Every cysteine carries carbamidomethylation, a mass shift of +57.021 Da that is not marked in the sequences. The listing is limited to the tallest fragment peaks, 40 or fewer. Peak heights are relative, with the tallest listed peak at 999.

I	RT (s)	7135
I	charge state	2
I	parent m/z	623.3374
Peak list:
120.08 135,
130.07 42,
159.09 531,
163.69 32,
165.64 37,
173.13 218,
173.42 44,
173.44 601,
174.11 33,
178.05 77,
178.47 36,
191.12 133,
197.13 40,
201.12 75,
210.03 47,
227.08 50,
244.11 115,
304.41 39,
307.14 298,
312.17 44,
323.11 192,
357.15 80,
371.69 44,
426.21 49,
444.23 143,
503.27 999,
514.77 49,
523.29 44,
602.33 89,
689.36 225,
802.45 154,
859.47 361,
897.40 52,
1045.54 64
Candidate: SLWGLSVPVCK, confident
PTMs: only the fixed ones
Theoretical neutral mass: 1244.6587 Da
Matched intensity: 66%
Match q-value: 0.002
Protein match: Tudor domain-containing protein 6 (Tdrd6, P61407)
Residues: 1425-1435
Organism: Mus musculus
Measured neutral mass: 1244.660 Da
Order not fixed by the main ion series: S1-L2, P8-V9, C10-K11
Matched peaks:
159.09,immonium W
173.13,a2
197.13,int. VP
201.12,b2
244.11,int. WG
307.14,y2
426.21,b4-H2O
444.23,b4
503.27,y4
514.77,y9-NH3(2+)
602.33,y5
689.36,y6
802.45,y7
859.47,y8
1045.54,y9

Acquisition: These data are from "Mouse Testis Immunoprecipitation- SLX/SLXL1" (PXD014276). This one is from Mus musculus. The sample: material: testis lysate; treatment: SLX/SLXL1 antibody immunoprecipitation. The proteins had been digested by trypsin. Fragmented by HCD.